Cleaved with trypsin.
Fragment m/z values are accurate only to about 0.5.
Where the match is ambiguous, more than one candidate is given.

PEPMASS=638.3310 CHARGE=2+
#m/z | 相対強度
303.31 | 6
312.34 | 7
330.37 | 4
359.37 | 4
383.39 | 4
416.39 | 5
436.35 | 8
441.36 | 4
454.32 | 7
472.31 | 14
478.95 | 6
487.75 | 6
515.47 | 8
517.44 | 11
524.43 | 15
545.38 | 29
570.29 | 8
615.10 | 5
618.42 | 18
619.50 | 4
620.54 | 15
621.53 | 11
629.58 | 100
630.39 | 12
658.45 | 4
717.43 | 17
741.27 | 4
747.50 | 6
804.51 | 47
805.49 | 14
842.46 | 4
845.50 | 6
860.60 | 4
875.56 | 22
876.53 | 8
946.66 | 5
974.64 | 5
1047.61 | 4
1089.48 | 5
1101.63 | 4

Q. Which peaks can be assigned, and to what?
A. y2 (303.31), y3 (416.39), y4 (517.44), y5 (618.42), y6 (747.50), y7 (804.51), y8 (875.56), y9 (946.66), y10 (1047.61), y10++ (524.43), b3 (330.37), b5 (472.31), b7 (658.45), b9 (860.60), b11 (1101.63), b3-H2O (312.34), b4-H2O (383.39), b5-H2O (454.32), b9-H2O (842.46), precursor-H2O++ (629.58), y5 isotope (619.50), y7 isotope (805.49), y8 isotope (876.53)

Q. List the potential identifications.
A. LDTAAGETTIQR (prob. 99%)

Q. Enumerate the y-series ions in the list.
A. y2, y3, y4, y5, y6, y7, y8, y9 and y10.

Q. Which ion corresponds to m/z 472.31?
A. The ion b5 gives the peak at m/z 472.31; it corresponds to the first 5 residues (LDTAA), charge 1+.